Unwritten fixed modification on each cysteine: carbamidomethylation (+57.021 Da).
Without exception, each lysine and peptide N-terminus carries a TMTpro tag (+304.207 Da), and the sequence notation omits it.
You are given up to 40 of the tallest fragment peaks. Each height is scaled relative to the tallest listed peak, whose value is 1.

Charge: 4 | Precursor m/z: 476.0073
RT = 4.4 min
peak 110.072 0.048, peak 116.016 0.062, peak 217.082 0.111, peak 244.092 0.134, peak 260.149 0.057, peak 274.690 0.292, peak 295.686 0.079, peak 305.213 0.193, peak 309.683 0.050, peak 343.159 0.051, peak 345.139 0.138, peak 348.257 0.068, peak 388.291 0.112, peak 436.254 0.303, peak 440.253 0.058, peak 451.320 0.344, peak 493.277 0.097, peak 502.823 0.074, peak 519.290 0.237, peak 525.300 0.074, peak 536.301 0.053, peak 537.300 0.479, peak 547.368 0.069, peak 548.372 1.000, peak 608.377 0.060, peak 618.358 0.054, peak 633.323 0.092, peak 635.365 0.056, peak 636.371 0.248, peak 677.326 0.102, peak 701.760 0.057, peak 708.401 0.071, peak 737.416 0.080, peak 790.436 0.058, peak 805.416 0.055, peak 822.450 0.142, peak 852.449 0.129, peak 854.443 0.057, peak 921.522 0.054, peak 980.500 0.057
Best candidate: MTVTDQVNCPK (99%)
Monoisotopic mass: 1900.0043 Da; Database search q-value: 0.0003; Protein's organism: Homo sapiens; Precursor neutral mass: 1900.000 Da; Stretches of unproven order: none
Annotated peaks: 451.320 (y1), 548.372 (y2), 274.690 (y2++), 708.401 (y3), 822.450 (y4), 921.522 (y5), 633.323 (y8++), 436.254 (b1), 537.300 (b2), 636.371 (b3), 737.416 (b4), 852.449 (b5), 980.500 (b6), 805.416 (y4-NH3), 519.290 (b2-H2O), 618.358 (b3-H2O), 608.377 (a3), 217.082 (int TD), 244.092 (int DQ), 343.159 (int DQV), 345.139 (int TDQ), 305.213 (cleaved tag)

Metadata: The sample originates from Homo sapiens. Sample details: run type: fraction series; material: spinal cord tissue; extract: high-pH reversed-phase peptide fraction; fraction: 87. Proteins were cut into peptides with trypsin. These are HCD spectra acquired on Orbitrap Astral.